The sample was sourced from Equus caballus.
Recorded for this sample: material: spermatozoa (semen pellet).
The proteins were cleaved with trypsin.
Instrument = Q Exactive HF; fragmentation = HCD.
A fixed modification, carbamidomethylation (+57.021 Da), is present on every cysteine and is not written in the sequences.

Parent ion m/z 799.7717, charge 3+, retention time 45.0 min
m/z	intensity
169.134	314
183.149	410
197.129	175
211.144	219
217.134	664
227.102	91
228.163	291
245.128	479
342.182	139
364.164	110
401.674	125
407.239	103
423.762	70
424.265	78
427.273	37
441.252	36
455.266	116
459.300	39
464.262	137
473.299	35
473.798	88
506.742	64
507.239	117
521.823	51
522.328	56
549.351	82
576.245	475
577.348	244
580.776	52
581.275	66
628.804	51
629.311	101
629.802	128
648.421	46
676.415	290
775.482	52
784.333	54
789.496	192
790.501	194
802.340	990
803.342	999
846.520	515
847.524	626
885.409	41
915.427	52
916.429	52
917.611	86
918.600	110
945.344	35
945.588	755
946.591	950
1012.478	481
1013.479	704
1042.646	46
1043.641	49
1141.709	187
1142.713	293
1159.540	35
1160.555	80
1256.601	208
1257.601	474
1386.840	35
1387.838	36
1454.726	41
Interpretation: AVVHGIVLGVPVPFPIPEPDGCK
How sure: 99%
Other contenders: none found
Molecular formula: C112H177N27O29S
Monoisotopic mass: 2396.2926 Da
Precursor mass error: +0.3 ppm
Intensity explained: 50%
Bonds covered: 15 of 22
Ions assigned: {"342.18": "int. PFP", "364.16": "y3", "401.67": "y7^2", "407.24": "b4", "423.76": "b9^2", "441.25": "int. PVPF", "455.27": "int. PFPI", "464.26": "b5", "473.30": "b10^2", "506.74": "y9^2", "521.82": "b11^2", "522.33": "b11^2 M+1", "549.35": "a6", "576.25": "y5", "577.35": "b6", "628.80": "y11^2", "648.42": "a7", "676.42": "b7", "784.33": "y7-18", "789.50": "b8", "790.50": "b8 M+1", "802.34": "y7", "803.34": "y7 M+1", "846.52": "b9", "915.43": "y8", "916.43": "y8 M+1", "945.59": "b10", "1012.48": "y9", "1042.65": "b11", "1043.64": "b11 M+1", "1141.71": "b12", "1159.54": "y10", "1256.60": "y11"}